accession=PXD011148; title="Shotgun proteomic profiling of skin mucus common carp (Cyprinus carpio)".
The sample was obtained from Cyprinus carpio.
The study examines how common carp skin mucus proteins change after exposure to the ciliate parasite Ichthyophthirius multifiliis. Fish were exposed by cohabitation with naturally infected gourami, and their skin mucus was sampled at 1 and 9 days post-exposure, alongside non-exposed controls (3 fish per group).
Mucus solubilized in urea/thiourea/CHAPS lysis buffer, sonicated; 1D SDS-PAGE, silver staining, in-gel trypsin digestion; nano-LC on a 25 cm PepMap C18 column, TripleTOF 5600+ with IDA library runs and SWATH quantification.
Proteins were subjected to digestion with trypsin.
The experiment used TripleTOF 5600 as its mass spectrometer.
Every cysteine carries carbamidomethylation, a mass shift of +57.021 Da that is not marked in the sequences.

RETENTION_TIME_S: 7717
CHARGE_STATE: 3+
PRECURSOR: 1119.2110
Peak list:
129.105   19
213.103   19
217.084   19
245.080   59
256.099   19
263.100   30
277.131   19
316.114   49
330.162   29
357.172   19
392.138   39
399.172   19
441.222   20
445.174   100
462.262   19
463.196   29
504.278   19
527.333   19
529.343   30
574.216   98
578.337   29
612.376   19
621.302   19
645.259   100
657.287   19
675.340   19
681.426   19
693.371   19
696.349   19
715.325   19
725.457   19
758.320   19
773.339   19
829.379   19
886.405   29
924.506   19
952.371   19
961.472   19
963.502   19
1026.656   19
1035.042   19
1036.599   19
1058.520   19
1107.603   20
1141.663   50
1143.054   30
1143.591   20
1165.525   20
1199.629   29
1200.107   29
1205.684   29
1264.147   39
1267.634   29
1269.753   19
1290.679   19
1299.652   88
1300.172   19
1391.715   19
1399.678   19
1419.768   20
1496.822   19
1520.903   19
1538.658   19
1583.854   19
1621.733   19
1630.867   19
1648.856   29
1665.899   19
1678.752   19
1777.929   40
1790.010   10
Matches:
1. (pyro)-QAFDEAIAELDTLNEESYKDSTLIM(ox)QLLR (prob. 0.90)
Theoretical neutral mass: 3354.6177 Da
Backbone bonds with an ion: 12 of 28
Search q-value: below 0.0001
Measured neutral mass: 3354.611 Da
Residues the ladder does not order: Q1-D4, D11-T12, L13-E16, Y18-K19, D20-M25, Q26-R29
Fragment matches: 316.11 = int(DEA); 445.17 = b(4); 529.34 = y(4); 574.22 = b(5); 645.26 = b(6); 829.38 = b(8); 1035.04 = y(17)^2; 1141.66 = y(10)-CH4SO; 1143.05 = y(19)^2; 1199.63 = y(20)^2; 1205.68 = y(10); 1264.15 = y(21)^2; 1269.75 = y(11)-CH4SO; 1299.65 = y(22)^2; 1391.72 = y(24)^2; 1496.82 = y(12); 1583.85 = y(13)